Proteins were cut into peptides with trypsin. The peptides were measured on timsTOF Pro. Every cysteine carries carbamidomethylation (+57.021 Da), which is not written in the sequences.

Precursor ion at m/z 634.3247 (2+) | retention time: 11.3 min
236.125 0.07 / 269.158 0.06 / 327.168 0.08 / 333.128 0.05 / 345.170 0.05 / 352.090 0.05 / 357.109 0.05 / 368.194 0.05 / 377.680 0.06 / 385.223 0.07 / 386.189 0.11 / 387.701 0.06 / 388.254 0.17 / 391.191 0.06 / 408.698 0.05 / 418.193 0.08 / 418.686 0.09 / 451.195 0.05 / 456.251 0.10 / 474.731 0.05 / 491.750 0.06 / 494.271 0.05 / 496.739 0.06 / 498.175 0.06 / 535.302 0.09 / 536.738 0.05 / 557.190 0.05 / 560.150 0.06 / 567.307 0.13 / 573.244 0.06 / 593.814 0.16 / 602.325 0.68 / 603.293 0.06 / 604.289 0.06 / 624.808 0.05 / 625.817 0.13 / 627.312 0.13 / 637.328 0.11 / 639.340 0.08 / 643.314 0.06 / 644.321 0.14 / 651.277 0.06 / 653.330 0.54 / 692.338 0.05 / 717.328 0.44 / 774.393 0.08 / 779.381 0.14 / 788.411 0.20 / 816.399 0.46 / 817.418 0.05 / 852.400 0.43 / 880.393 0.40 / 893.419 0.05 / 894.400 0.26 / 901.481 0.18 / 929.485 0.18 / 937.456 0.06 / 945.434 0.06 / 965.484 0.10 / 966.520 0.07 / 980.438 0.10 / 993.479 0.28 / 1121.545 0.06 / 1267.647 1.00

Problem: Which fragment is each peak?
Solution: y_3 +IQK = 388.25, b_3 +RVE = 385.22, b_4 +A = 456.25, b_5 +M(ox) = 603.29, b_6 +N = 717.33, b_7 +Y = 880.39, b_8 +I = 993.48, b_9 +Q = 1121.55, b_3-NH3 = 368.19, b_6-CH4SO = 653.33, b_7-CH4SO = 816.40, b_8-CH4SO = 929.49, a_7 = 852.40, a_8 = 965.48, prec-CH4SO++ = 602.33, prec-NH3++ = 625.82, prec = 1267.65

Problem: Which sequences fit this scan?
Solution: RVEAM(ox)NYIQK
Probability correct: 0.99
Other candidates: none

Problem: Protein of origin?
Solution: Complement C3-like (LOC110514149, A0A8K9XYJ8, Oncorhynchus mykiss), residues 1137 to 1146; the same sequence is also encoded elsewhere (other genes: 2).